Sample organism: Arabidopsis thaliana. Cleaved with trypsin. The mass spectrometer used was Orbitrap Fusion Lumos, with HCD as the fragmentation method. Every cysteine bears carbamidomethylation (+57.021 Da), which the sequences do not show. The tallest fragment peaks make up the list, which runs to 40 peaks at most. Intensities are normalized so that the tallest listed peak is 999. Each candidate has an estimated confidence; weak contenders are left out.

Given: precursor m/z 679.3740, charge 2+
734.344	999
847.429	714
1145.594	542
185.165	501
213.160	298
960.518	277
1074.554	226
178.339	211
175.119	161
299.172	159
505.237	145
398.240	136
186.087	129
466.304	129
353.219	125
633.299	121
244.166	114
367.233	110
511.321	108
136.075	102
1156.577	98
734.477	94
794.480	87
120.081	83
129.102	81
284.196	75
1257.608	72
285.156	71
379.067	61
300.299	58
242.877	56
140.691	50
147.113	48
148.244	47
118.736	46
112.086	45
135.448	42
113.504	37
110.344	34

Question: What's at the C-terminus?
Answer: Arginine (R).

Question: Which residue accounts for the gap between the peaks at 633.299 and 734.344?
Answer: For a gap of 101.045, the match is threonine (T), with residue mass 101.048.

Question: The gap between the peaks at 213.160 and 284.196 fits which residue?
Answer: Gap of 71.036 observed, consistent with residue mass 71.037 for alanine (A).

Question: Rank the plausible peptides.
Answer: LVANLITQSGADR
Posterior probability: 99%
Runners-up: none close

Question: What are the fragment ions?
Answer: 112.086 immonium R-NH3; 175.119 y1; 185.165 a2; 186.087 internal-AN; 213.160 b2; 284.196 b3; 285.156 internal-VAN; 299.172 internal-ANL; 398.240 b4; 505.237 y5; 511.321 b5; 633.299 y6; 734.344 y7; 847.429 y8; 960.518 y9; 1074.554 y10; 1145.594 y11

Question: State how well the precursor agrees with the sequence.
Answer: The m/z calculates to 679.3753, so the error is -2.0 ppm.